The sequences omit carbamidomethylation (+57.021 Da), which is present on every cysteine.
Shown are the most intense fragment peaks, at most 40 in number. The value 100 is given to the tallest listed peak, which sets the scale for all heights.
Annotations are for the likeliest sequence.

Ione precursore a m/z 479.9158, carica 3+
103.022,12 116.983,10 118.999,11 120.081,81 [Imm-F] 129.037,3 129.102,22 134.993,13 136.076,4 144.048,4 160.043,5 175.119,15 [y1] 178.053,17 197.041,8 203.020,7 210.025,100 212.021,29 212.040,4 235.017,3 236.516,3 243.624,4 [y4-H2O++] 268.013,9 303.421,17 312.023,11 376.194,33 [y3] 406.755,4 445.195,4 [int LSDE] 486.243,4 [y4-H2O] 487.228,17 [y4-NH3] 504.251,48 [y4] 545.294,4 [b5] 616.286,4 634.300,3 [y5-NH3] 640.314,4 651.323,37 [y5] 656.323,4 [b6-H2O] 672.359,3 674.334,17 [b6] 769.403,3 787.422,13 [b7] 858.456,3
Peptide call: TKLSDELFQSNR
Assignment confidence: 98%
Modifications: none
Chemical formula: C61H100N18O22
Calculated mass: 1436.7260 Da
Precursor mass error: -0.3 ppm
Explained intensity: 48%
Backbone bonds with an ion: 6 of 11
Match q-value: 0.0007
From protein: Guanylate kinase-associated protein mars (Dvir\GJ19758, B4MCM0)
Location: 24-35
Stretches of unproven order: T1-D5, S10-N11

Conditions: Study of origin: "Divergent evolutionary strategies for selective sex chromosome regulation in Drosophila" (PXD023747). The sample under study is from Drosophila virilis. The sample: treatment: FLAG pull-down of MSL2vir-FLAG; extract: anti-FLAG affinity purification, on-bead tryptic digest. The enzyme used for digestion was trypsin. The fragmentation method was HCD, and the measurements were made on Q Exactive HF.